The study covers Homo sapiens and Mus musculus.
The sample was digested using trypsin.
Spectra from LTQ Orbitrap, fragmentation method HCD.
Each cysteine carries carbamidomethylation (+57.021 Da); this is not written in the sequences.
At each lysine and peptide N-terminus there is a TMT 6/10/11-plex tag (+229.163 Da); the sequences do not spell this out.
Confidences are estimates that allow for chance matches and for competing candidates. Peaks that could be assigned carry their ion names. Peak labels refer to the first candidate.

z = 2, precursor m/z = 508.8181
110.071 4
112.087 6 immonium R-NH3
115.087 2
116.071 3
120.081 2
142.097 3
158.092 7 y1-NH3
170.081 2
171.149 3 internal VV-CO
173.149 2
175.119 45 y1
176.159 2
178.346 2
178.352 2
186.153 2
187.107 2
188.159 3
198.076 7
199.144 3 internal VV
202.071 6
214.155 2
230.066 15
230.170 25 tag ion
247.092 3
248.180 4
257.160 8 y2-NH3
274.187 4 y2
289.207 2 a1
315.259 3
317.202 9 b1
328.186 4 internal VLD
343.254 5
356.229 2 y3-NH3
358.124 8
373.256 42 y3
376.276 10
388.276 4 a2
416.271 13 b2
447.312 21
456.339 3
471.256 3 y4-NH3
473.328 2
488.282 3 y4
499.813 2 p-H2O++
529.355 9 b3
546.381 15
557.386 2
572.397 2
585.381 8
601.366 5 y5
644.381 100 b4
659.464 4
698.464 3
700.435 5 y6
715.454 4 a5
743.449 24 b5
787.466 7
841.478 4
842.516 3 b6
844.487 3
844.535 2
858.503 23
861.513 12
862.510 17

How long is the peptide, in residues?
The peptide is 7 residues long.

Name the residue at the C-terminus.
It is arginine (R).

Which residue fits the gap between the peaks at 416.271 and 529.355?
They sit 113.084 apart, and that matches leucine or isoleucine (L/I) (residue mass 113.084).

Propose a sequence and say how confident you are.
SVLDVVR (0.99)

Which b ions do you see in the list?
b1, b2, b3, b4, b5 and b6.

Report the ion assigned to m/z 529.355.
It is b3 at m/z 529.355: the first 3 residues (SVL), charge 1+.

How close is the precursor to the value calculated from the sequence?
Error -1.2 ppm vs. calculated m/z 508.8187.

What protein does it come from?
Tubulin beta-3 chain (TUBB3, Q13509, Homo sapiens), residues 115 to 121; the same sequence is also encoded elsewhere (other genes: 6).